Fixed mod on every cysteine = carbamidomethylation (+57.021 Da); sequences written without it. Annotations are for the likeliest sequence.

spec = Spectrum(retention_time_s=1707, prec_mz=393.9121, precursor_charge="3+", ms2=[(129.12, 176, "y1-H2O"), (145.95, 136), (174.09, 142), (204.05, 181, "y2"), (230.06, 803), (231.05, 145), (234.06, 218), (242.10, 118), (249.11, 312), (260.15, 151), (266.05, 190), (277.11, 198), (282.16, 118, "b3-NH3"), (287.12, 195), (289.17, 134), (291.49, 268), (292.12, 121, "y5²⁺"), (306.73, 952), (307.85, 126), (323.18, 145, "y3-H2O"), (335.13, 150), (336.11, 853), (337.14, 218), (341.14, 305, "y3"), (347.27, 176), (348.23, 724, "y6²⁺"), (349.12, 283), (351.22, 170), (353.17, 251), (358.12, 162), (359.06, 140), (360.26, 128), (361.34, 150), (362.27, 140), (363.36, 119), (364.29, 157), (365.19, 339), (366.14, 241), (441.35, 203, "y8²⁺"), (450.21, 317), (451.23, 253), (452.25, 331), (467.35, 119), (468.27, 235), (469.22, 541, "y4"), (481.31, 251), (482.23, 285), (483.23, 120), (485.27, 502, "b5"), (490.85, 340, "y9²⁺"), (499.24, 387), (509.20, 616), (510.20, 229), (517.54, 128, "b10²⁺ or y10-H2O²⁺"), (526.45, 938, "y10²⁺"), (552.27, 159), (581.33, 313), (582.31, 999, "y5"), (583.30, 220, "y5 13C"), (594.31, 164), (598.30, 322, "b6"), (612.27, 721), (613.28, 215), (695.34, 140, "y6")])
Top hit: KAVSVLLQHGK
Estimated probability: 0.99
Elemental formula: C53H94N16O14
Mass error: +0.8 ppm
Share of listed intensity explained: 33%
Backbone bonds with an ion: 8 of 10
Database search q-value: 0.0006
Protein: T-complex protein 1 subunit alpha (TCDM_02683, V5B5Q0)
Location: 197-207
Protein's organism: Trypanosoma cruzi

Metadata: Sampled organism(s): Trypanosoma cruzi Dm28c. Sample conditions: strain: Dm28c; treatment: pull-down bait TcSub2. The sample was digested using trypsin. MS used: LTQ Orbitrap XL ETD. Low-resolution MS/MS; allow 0.5 m/z on fragment masses.